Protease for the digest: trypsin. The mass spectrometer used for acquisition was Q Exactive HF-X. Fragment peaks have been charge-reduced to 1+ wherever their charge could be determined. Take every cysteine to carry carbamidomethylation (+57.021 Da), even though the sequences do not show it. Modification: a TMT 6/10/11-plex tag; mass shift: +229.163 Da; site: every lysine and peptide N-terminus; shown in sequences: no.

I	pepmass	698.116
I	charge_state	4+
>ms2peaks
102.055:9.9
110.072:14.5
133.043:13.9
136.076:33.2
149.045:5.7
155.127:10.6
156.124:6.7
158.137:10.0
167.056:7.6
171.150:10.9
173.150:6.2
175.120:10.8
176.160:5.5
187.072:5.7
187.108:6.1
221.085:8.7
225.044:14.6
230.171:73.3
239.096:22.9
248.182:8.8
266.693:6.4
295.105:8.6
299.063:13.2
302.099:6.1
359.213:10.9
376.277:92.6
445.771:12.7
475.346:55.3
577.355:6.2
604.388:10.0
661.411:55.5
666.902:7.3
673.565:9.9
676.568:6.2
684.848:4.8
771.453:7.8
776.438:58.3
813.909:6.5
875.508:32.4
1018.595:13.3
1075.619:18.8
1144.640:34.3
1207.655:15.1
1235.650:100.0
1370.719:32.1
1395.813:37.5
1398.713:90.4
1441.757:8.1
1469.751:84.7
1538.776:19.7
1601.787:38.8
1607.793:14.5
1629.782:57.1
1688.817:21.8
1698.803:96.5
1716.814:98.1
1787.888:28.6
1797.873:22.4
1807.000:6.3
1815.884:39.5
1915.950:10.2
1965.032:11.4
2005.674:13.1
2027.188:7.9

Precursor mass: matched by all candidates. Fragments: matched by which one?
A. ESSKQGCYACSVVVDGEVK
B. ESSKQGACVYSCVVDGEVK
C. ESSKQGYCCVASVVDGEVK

Answer: A (ESSKQGCYACSVVVDGEVK). The counts of b and y ions that match are 16 for A, 11 for B and 12 for C.

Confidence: 99%
Fragment matches:
  102.055 imm E
  133.043 imm C(cam)
  136.076 imm Y
  187.072 internal GE
  187.108 internal SV
  230.171 whole tag
  302.099 internal DGE
  359.213 b1+
  376.277 y1+
  445.771 b4++
  475.346 y2+
  604.388 y3+
  661.411 y4+
  776.438 y5+
  875.508 y6+
  1018.595 b5+
  1075.619 b6+
  1207.655 a7+
  1235.650 b7+
  1370.719 a8+
  1398.713 b8+
  1441.757 a9+
  1469.751 b9+
  1601.787 a10+
  1629.782 b10+
  1688.817 a11+
  1698.803 b11-H2O+
  1716.814 b11+
  1787.888 a12+
  1797.873 b12-H2O+
  1815.884 b12+